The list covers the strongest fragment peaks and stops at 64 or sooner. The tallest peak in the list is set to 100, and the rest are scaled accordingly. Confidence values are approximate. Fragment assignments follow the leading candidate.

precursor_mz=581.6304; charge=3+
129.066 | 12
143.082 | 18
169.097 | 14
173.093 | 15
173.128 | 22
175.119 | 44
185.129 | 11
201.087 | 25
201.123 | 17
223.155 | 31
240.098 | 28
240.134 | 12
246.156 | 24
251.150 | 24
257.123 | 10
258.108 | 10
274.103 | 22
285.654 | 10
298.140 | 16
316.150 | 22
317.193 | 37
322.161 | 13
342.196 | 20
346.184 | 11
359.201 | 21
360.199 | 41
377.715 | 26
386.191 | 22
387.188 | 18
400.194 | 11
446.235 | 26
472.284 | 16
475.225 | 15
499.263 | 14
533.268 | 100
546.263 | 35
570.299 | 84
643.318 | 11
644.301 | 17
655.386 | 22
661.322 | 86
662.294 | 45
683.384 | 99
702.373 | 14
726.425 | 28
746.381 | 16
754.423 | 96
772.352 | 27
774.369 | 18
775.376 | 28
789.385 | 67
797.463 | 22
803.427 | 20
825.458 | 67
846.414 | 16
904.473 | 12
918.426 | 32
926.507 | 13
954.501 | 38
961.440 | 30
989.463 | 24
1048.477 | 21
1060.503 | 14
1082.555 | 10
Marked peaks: 175.119 y1 +R; 246.156 y2 +A; 317.193 y3 +A; 446.235 y4 +E; 533.268 y5 +S; 661.322 y6 +Q; 789.385 y7 +Q; 918.426 y8 +E; 989.463 y9 +A; 1060.503 y10 +A; 400.194 b3 +RNE; 499.263 b4 +V; 570.299 b5 +A; 285.654 b5^2; 683.384 b6 +L; 342.196 b6^2; 754.423 b7 +A; 377.715 b7^2; 825.458 b8 +A; 954.501 b9 +E; 1082.555 b10 +Q; 643.318 y6-H2O; 644.301 y6-NH3; 322.161 y6-H2O^2; 772.352 y7-NH3; 386.191 y7-H2O^2; 655.386 a6; 726.425 a7; 797.463 a8; 926.507 a9; 143.082 internal-AA; 173.093 internal-AE-CO; 185.129 internal-AL; 201.087 internal-AE; 240.098 internal-EQ-H2O; 257.123 internal-QQ; 258.108 internal-EQ
Match: RNEVALAAEQQSEAAR (0.99)
Calculated mass: 1741.8707 Da
Intensity explained: 68%
Backbone bonds with an ion: 13 of 15
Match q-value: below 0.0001
Neutral mass: 1741.869 Da
Probable second peptide in the scan: LSDALDADGQR, charge 2, m/z 580.78; its peaks: 201.123 b2; 316.150 b3; 360.199 y3; 387.188 b4; 475.225 y4; 546.263 y5; 774.369 y7

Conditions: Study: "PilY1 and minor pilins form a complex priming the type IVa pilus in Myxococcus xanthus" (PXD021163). Sample from Myxococcus xanthus DK 1622. Conditions of this sample: strain: DK1622 derivative. Digest: trypsin. The instrument was Q Exactive.